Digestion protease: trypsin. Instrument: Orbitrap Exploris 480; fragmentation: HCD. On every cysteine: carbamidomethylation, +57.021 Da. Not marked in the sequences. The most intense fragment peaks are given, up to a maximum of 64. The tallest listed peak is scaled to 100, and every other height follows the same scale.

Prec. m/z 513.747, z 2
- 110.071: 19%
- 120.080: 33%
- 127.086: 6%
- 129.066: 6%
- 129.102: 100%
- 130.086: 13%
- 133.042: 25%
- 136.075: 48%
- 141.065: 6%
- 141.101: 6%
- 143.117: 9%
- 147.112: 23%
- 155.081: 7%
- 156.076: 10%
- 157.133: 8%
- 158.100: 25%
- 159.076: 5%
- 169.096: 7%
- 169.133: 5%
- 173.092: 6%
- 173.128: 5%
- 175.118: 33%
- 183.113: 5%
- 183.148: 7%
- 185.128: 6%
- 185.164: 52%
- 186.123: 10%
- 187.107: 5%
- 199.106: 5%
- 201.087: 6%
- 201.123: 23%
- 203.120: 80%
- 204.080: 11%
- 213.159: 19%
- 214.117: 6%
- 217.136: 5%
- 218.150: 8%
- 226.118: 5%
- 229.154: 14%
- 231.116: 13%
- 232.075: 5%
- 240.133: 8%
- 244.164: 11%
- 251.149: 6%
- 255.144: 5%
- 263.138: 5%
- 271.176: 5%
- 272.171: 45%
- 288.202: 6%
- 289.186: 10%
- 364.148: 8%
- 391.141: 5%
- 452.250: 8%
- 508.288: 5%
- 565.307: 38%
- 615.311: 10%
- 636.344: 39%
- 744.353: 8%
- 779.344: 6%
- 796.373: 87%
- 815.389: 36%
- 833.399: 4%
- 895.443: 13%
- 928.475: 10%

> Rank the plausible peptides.
* MVCAGGYIR	0.99

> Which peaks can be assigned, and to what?
m/z 133.04: immonium C(cam)
m/z 136.08: immonium Y
m/z 175.12: y1
m/z 203.12: a2
m/z 231.12: b2
m/z 271.18: y2-NH3
m/z 288.20: y2
m/z 391.14: b3
m/z 508.29: y4
m/z 565.31: y5
m/z 636.34: y6
m/z 779.34: y7-NH3
m/z 796.37: y7
m/z 895.44: y8

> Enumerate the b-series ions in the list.
b2 and b3.

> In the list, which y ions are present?
y1, y2, y4, y5, y6, y7 and y8.